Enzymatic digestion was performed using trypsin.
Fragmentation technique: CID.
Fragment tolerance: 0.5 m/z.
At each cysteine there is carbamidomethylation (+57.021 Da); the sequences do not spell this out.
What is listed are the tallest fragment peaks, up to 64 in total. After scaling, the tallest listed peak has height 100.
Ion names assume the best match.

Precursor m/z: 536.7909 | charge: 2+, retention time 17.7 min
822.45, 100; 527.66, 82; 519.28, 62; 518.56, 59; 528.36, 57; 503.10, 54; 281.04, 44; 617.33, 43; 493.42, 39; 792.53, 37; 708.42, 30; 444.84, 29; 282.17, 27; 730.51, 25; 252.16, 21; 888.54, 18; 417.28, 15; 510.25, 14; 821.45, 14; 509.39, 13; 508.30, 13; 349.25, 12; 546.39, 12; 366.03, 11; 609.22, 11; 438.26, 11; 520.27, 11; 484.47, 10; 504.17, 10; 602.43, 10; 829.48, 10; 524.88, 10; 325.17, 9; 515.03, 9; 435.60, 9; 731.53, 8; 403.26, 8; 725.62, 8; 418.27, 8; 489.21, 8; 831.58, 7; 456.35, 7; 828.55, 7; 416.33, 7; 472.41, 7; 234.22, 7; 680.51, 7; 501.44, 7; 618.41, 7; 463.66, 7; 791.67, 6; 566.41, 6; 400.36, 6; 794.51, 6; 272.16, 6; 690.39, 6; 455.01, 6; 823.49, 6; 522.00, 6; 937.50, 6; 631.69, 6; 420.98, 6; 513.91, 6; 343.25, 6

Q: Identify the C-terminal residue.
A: It is lysine (K).

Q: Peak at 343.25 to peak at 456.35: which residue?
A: Taking the difference yields 113.10, in agreement with leucine or isoleucine (L/I), residue mass 113.08.

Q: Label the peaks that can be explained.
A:
mz,ion
417.28,y(3)
546.39,y(4)
617.33,y(5)
730.51,y(6)
366.03,y(6)++
831.58,y(7)
416.33,y(7)++
888.54,y(8)
444.84,y(8)++
493.42,y(9)++
343.25,b(4)
456.35,b(5)
400.36,y(3)-NH3
484.47,y(9)-H2O++
325.17,b(4)-H2O
438.26,b(5)-H2O
509.39,b(6)-H2O
527.66,precursor-H2O++
618.41,y(5) isotope
731.53,y(6) isotope

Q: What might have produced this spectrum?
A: SPGTLAENRK [0.99]

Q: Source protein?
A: SsrA-binding protein (smpB, A6QF90), residues 6 to 15.

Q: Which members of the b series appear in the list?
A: b4 and b5.

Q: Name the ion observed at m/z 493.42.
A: m/z 493.42 corresponds to y(9)++, i.e. the last 9 residues (PGTLAENRK), charge 2+.